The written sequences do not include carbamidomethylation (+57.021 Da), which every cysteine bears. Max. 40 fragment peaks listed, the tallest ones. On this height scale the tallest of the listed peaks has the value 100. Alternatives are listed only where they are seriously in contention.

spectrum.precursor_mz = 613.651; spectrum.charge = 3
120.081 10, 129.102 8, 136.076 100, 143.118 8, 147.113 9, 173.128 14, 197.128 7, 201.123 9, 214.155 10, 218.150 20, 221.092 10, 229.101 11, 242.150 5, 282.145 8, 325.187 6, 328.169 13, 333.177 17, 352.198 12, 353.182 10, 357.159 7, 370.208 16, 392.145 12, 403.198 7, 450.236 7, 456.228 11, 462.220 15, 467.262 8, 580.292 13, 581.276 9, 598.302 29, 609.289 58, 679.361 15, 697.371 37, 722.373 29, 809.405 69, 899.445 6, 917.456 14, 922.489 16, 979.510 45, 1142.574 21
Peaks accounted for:
147.11  y_1
218.15  y_2
333.18  y_3
462.22  y_4
609.29  y_5
722.37  y_6
809.41  y_7
922.49  y_8
979.51  y_9
1142.57  y_10
242.15  b_2
370.21  b_4
467.26  b_5
598.30  b_6
697.37  b_7
917.46  b_9
129.10  y_1-H2O
201.12  y_2-NH3
282.15  b_3-NH3
352.20  b_4-H2O
353.18  b_4-NH3
450.24  b_5-NH3
580.29  b_6-H2O
581.28  b_6-NH3
679.36  b_7-H2O
899.45  b_9-H2O
214.16  a_2
221.09  YG internal
229.10  PM internal
328.17  PMV internal
357.16  GAPM internal
392.15  FED internal
120.08  imm. F
136.08  imm. Y
Best hit: QIGAPMVYGLSIFEDAK, probability 99%
Modifications: none | Elemental formula: C84H131N19O25S | Calculated monoisotopic mass: 1837.9284 Da | Explained intensity: 93% | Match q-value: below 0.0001 | Organism: Sulfurospirillum multivorans

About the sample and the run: The study's record names Sulfurospirillum multivorans and Sulfurospirillum cavolei NBRC 109482. Recorded for this sample: material: cells; extract: crude extract, short SDS gel cleanup. Protease for the digest: trypsin. Fragment spectra were generated by HCD and measured on Orbitrap Fusion.